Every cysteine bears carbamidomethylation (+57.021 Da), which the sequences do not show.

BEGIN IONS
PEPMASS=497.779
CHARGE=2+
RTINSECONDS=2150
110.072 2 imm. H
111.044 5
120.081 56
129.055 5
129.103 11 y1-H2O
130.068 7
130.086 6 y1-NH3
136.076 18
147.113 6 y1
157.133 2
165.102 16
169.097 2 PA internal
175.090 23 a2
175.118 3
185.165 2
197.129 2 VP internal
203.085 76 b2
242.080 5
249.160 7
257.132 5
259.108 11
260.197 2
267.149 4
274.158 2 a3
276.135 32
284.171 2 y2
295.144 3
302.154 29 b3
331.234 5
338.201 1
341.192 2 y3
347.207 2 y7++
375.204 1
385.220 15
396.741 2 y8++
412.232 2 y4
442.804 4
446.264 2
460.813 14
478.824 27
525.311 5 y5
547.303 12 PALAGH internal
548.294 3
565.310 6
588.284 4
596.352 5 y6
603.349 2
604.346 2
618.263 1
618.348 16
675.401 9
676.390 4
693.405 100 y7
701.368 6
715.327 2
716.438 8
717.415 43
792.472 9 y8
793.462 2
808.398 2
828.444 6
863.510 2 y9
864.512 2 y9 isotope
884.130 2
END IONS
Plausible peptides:
1) MAVPALAGHK (prob. 99%)
Theoretical neutral mass: 993.5430 Da; Intensity explained: 45%; Backbone bonds with an ion: 9 of 9; From protein: Epidermal growth factor-like protein 6 (EGFL6, Q8IUX8); Organism: Homo sapiens; Precursor neutral mass: 993.543 Da; Order not shown by the fragments: none

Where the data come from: Sample from Homo sapiens. The data were collected using HCD fragmentation.